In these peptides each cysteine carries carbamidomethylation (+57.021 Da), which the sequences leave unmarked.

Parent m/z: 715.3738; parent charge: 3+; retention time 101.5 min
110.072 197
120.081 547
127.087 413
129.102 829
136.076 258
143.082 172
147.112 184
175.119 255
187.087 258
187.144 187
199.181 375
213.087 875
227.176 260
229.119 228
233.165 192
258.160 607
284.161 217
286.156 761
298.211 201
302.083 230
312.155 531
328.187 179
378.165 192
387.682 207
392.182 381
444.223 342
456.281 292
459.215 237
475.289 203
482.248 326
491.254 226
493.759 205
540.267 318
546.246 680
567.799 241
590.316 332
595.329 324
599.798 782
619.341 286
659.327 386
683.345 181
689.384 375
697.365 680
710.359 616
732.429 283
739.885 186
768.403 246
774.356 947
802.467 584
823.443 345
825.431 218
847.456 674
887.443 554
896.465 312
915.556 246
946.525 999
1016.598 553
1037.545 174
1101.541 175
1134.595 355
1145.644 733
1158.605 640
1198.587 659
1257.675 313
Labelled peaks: 110.072 is imm H, 136.076 is imm Y, 175.119 is y1, 312.155 is int(DVP), 328.187 is int(LDV), 378.165 is int(DVY), 387.682 is y6++, 392.182 is int(YID), 444.223 is y7++, 456.281 is b4, 459.215 is y3, 482.248 is y4-CH4SO, 491.254 is int(LDVY), 493.759 is y8++, 540.267 is int(PDVID), 546.246 is y4, 567.799 is y10-CH4SO++, 595.329 is y5-CH4SO, 599.798 is y10++, 619.341 is b5, 659.327 is y5, 710.359 is y6-CH4SO, 732.429 is b6, 774.356 is y6, 823.443 is y7-CH4SO, 847.456 is b7, 887.443 is y7, 946.525 is b8, 1101.541 is y9, 1134.595 is y10-CH4SO, 1158.605 is b10, 1198.587 is y10, 1257.675 is b11
Ranked matches:
1. KLDVYIDVPDVIDISHM[Oxidation]R (confidence 99%)
PTMs: oxidation on M17 | Calculated monoisotopic mass: 2143.0983 Da | Mass error: +0.6 ppm | Matched intensity: 54% | Backbone bonds with an ion: 13 of 17

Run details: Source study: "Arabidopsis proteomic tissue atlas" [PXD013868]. Source species: Arabidopsis thaliana. Experimental condition: strain: Columbia-0; genotype: wild type. The protease used was trypsin. Peptides were fragmented with HCD and the spectra were recorded on Q Exactive HF.